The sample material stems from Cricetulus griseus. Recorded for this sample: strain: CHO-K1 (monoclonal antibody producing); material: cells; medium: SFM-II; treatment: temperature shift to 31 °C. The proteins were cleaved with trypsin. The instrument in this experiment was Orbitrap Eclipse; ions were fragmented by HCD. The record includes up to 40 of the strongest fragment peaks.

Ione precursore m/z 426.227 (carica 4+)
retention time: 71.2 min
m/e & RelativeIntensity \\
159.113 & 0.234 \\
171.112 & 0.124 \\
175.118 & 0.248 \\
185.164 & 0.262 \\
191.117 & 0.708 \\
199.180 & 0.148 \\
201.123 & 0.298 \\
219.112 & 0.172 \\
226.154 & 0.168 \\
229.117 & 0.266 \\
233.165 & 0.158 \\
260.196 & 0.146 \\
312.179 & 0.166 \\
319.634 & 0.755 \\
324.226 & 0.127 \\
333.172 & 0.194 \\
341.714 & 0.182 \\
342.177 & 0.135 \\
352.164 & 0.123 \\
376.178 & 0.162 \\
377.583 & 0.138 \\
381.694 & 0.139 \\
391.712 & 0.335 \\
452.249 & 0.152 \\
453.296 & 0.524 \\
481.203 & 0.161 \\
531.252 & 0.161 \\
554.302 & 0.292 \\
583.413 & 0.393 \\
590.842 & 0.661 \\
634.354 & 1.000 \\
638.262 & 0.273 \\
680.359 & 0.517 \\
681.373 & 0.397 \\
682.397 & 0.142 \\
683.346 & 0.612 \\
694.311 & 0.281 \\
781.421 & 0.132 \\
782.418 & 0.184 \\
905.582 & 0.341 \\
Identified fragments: 683.346 [y5+], 391.712 [y6++], 554.302 [y4+], 694.311 [b6+], 175.118 [y1+], 333.172 [y5-H2O++], 782.418 [y6+], 312.179 [y2+], 481.203 [b4+], 342.177 [y5++], 352.164 [b3+]
Top hit: VDHEVNLLVEEIHR
Confidence: firm
Modified residues: none
Molecular formula: C74H120N22O24
Calculated mass: 1700.8846 Da
Share of listed intensity explained: 24%
Cleavages seen: 8 of 13
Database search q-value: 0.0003